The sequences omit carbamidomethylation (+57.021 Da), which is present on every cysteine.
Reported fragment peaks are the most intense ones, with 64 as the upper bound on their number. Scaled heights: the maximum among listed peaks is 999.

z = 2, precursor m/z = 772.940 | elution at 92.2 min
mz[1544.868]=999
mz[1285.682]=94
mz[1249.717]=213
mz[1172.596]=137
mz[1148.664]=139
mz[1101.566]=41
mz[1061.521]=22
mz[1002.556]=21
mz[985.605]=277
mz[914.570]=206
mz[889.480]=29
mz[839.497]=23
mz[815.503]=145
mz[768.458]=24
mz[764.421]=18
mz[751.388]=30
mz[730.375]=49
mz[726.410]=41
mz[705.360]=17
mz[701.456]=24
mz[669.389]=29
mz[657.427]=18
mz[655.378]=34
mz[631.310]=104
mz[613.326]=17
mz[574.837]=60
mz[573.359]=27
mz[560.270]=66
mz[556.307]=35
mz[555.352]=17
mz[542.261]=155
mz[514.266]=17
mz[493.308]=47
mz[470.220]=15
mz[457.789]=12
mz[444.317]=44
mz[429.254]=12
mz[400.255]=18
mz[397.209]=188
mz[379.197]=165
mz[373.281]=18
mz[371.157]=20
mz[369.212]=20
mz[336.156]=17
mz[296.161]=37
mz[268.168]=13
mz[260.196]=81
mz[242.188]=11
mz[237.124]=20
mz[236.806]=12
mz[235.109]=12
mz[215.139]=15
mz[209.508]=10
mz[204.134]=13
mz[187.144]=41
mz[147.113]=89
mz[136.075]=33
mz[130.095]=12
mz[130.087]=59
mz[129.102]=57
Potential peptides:
1) (pyro)-QALTYAVNKEAIIK, 99%
Mods: cyclisation to pyroglutamate on the N-terminus | Calculated monoisotopic mass: 1543.8610 Da | Matched intensity: 88% | Bond coverage: 11 of 13 | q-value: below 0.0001 | Measured neutral mass: 1543.865 Da | Residues the ladder does not order: Q1-L3
Assignments:
147.113 → y1
260.196 → y2
373.281 → y3
444.317 → y4
573.359 → y5
701.456 → y6
815.503 → y7
914.570 → y8
457.789 → y8 2+
985.605 → y9
493.308 → y9 2+
1148.664 → y10
574.837 → y10 2+
1249.717 → y11
296.161 → b3
397.209 → b4
560.270 → b5
631.310 → b6
730.375 → b7
1101.566 → b10
1172.596 → b11
1285.682 → b12
129.102 → y1-H2O
130.087 → y1-NH3
242.188 → y2-H2O
555.352 → y5-H2O
379.197 → b4-H2O
542.261 → b5-H2O
268.168 → a3
369.212 → a4
764.421 → prec-NH3 2+
1544.868 → prec
187.144 → internal LT-CO
215.139 → internal LT
235.109 → internal YA
336.156 → internal TYA
136.075 → immonium Y

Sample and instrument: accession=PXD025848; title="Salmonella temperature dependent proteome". The sample under study is from Salmonella enterica subsp. enterica serovar Typhimurium str. 14028S. enzyme=trypsin. The mass spectrometer used for acquisition was Q Exactive.